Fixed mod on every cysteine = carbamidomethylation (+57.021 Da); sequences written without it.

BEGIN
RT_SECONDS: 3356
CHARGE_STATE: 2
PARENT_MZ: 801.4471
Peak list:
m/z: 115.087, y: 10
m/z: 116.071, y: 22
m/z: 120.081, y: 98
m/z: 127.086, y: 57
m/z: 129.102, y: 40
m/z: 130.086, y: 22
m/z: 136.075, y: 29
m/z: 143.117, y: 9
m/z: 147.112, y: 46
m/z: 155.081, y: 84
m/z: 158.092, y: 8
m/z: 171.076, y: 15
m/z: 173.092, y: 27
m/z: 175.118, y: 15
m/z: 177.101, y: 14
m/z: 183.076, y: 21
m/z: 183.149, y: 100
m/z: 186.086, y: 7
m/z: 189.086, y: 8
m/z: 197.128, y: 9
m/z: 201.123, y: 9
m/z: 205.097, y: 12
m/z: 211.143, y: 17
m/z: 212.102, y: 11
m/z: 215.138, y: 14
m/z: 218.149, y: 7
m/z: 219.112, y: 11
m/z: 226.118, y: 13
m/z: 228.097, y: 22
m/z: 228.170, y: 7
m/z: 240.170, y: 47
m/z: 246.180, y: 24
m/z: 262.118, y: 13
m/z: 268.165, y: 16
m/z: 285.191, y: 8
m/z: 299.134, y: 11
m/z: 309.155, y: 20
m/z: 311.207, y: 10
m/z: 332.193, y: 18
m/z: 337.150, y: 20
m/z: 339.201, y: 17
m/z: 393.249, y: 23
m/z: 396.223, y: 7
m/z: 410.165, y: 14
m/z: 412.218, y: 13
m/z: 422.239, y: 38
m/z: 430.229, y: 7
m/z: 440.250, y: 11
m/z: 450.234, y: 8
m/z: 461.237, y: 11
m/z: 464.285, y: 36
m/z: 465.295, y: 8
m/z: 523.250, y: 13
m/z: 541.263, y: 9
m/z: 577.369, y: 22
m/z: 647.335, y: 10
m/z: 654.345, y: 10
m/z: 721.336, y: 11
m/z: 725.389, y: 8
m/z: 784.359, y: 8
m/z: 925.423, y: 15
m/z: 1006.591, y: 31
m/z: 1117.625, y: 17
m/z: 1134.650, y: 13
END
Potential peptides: {"EAGPIQGGTTIIAFVK": "probable"}
Modifications: none
Monoisotopic mass: 1600.8825 Da
Mass error: -1.8 ppm
Explained intensity: 39%
Backbone bonds with an ion: 7 of 15
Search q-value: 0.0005
Order not shown by the fragments: E1-I5, G7-I11
Annotated peaks: 147.112 is y1 | 246.180 is y2 | 393.249 is y3 | 464.285 is y4 | 577.369 is y5 | 1006.591 is y10 | 1134.650 is y11 | 129.102 is y1-H2O | 130.086 is y1-NH3 | 228.170 is y2-H2O | 1117.625 is y11-NH3 | 183.076 is b2-H2O | 337.150 is b4-H2O | 450.234 is b5-H2O | 173.092 is a2 | 226.118 is AGP internal | 268.165 is GPI internal | 339.201 is PIQ internal | 396.223 is GPIQ internal | 120.081 is immonium F
Probable co-eluting peptide: STGFGLIYDSVENAK [z=2] - 189.086 is b2 | 218.149 is y2 | 332.193 is y3 | 461.237 is y4 | 647.335 is y6 | 925.423 is y8

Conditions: Proteins were cut into peptides with trypsin. Fragmentation was done with HCD.